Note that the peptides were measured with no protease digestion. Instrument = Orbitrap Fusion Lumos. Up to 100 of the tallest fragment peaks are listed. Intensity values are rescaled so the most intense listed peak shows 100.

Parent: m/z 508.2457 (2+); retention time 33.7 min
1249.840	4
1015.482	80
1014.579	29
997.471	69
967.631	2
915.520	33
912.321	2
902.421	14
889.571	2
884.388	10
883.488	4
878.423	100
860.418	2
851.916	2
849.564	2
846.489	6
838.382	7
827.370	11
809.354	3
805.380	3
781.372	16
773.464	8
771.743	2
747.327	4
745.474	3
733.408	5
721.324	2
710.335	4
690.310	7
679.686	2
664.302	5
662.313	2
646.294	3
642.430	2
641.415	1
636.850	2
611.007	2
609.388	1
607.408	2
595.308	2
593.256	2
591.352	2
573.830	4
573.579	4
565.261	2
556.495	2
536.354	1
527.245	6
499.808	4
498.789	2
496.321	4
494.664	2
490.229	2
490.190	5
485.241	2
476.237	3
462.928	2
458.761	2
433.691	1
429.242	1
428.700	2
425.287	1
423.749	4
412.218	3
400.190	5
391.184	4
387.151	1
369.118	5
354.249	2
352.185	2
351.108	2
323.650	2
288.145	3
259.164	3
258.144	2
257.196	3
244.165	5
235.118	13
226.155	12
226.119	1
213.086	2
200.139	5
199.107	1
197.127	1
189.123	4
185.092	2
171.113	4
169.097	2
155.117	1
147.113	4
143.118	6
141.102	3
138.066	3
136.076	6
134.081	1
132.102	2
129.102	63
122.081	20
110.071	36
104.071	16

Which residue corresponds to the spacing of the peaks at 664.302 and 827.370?
Gap 163.068: tyrosine (Y), residue mass 163.063.

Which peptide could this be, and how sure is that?
HPADKDYGL 0.99

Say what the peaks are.
132.102: y1; 189.123: y2; 352.185: y3; 595.308: y5; 710.335: y6; 781.372: y7; 878.423: y8; 235.118: b2; 664.302: b6; 827.370: b7; 884.388: b8; 171.113: y2-H2O; 860.418: y8-H2O; 288.145: b3-H2O; 646.294: b6-H2O; 323.650: b6-H2O²⁺; 809.354: b7-H2O; 433.691: b8-H2O²⁺; 1015.482: parent; 412.218: internal-PADK; 527.245: internal-PADKD; 690.310: internal-PADKDY; 110.071: imm(H); 136.076: imm(Y)